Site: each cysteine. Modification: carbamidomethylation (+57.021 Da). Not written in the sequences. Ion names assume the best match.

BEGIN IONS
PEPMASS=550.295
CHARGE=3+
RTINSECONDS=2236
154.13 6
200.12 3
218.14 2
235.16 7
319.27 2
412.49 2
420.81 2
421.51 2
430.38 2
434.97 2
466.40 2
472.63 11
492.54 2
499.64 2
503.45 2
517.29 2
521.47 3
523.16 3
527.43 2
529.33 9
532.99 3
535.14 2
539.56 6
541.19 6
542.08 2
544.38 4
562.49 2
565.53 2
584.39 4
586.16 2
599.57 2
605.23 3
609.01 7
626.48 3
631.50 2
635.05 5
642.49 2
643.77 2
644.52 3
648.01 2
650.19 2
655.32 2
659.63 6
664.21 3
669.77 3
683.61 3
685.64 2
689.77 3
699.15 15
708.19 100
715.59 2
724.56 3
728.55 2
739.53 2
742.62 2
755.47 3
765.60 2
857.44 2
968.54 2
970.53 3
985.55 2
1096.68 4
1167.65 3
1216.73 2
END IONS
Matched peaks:
m/z 235.16: b2
m/z 472.63: y14(3+)
m/z 565.53: y11(2+)
m/z 609.01: y12(2+)
m/z 659.63: y13(2+)
m/z 699.15: y14-H2O(2+)
m/z 708.19: y14(2+)
m/z 755.47: y7-H2O
m/z 1216.73: y12
Ranked matches:
  SM[Oxidation]PTSGAIDRVAKATK (good)
Elemental formula: C68H121N21O24S | Monoisotopic mass: 1647.8614 Da | Share of listed intensity explained: 51% | Cleavages seen: 4 of 15 | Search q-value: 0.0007 | Order not shown by the fragments: S1-M2, G6-K16

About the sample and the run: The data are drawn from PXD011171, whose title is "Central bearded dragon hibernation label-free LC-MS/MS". Material from Pogona vitticeps was analysed. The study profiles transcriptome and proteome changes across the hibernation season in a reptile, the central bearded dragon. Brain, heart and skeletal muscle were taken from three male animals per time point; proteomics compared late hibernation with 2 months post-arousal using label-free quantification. The protein sample was treated with trypsin for digestion. What were the spectra measured on? Orbitrap Fusion Lumos. Fragment tolerance: 0.5 m/z.